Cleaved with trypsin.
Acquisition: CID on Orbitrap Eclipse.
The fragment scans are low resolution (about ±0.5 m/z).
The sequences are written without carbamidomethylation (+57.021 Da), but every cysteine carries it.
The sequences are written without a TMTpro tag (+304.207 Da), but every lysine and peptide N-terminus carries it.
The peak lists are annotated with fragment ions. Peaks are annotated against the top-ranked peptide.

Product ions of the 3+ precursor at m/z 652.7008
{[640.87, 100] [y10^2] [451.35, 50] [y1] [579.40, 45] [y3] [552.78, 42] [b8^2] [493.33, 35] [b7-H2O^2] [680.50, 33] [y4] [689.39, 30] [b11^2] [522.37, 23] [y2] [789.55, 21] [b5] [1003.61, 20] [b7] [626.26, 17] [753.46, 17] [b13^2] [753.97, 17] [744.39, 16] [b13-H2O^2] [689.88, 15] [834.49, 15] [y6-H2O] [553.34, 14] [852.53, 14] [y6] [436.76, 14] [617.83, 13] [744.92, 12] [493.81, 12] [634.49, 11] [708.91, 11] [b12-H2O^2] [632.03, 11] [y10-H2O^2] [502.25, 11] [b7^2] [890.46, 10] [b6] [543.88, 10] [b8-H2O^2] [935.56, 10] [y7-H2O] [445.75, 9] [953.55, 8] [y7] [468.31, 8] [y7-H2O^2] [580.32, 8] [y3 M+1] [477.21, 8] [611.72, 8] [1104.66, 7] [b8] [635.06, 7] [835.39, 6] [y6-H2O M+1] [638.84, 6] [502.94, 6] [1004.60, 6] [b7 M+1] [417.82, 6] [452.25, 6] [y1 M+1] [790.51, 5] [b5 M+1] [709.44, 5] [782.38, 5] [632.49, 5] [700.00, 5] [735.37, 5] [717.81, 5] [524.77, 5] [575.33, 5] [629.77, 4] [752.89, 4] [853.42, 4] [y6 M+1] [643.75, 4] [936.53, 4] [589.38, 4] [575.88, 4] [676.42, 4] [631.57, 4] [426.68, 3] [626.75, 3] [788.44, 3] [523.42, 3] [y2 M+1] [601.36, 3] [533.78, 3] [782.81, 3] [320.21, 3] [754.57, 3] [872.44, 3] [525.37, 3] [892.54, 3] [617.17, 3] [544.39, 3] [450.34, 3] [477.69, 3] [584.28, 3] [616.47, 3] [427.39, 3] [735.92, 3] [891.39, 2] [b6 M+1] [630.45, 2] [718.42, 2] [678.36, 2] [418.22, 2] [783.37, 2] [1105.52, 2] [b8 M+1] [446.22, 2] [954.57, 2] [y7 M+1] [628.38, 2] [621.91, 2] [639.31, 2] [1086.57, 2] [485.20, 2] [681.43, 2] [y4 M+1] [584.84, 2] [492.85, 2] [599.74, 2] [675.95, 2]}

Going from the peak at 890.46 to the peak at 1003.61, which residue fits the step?
Here the gap is 113.15, a match for leucine or isoleucine (L/I) with its residue mass of 113.08.

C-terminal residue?
That is lysine (K).

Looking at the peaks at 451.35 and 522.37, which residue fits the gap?
Gap of 71.02 observed, consistent with residue mass 71.04 for alanine (A).

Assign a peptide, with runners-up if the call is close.
NADAITLTDGTGAK 99%

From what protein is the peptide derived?
Ferric hydroxamate ABC transporter, periplasmic substrate binding protein FhuD (KY5_0692c, A0A291Q1U5), residues 35 to 48.

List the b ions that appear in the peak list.
b5, b6, b7, b8, b11 and b13.

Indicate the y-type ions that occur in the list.
y1, y2, y3, y4, y6, y7 and y10.